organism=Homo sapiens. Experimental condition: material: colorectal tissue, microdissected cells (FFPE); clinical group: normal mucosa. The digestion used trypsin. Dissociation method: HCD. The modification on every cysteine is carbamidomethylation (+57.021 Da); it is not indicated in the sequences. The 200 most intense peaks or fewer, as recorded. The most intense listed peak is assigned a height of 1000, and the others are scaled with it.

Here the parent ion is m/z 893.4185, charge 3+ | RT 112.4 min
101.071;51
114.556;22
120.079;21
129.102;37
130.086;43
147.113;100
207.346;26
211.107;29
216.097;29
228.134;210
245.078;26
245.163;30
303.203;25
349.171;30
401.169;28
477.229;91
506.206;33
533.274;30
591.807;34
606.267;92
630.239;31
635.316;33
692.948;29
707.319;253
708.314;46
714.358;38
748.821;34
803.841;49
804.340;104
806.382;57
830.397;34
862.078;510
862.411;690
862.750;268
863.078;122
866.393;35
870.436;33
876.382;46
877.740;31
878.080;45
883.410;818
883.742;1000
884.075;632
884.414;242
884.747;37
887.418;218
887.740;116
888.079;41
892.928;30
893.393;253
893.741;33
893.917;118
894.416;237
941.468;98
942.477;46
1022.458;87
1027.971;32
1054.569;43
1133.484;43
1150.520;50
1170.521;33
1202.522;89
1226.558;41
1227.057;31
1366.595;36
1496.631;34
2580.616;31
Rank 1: VQWKVDNALQSGN[Deamidated]SQESVTEQDSK - 0.95
Molecular formula: C111H176N32O45
Calculated monoisotopic mass: 2677.2467 Da
Error: -4.9 ppm
Share of listed intensity explained: 26%
Backbone bonds with an ion: 13 of 23
Order not shown by the fragments: V1-Q2, W3-N7, S11-S14, E16-S17, D22-S23
Peak identities: y1 at 147.11 | y3 at 349.17 | y4 at 477.23 | y5 at 606.27 | y6 at 707.32 | y7 at 806.38 | y9 at 1022.46 | y10 at 1150.52 | y14 at 1496.63 | y14²⁺ at 748.82 | b2 at 228.13 | b7 at 870.44 | b8 at 941.47 | b9 at 1054.57 | b10²⁺ at 591.81 | y1-H2O at 129.10 | y1-NH3 at 130.09 | y8-NH3 at 876.38 | y10-NH3 at 1133.48 | y15-H2O²⁺ at 803.84 | y15-NH3²⁺ at 804.34 | b2-NH3 at 211.11 | precursor-H2O³⁺ at 887.42 | precursor-NH3³⁺ at 887.74 | int QS at 216.10 | Imm-Q at 101.07 | precursor-NH3³⁺ M+1 at 888.08 | b8 M+1 at 942.48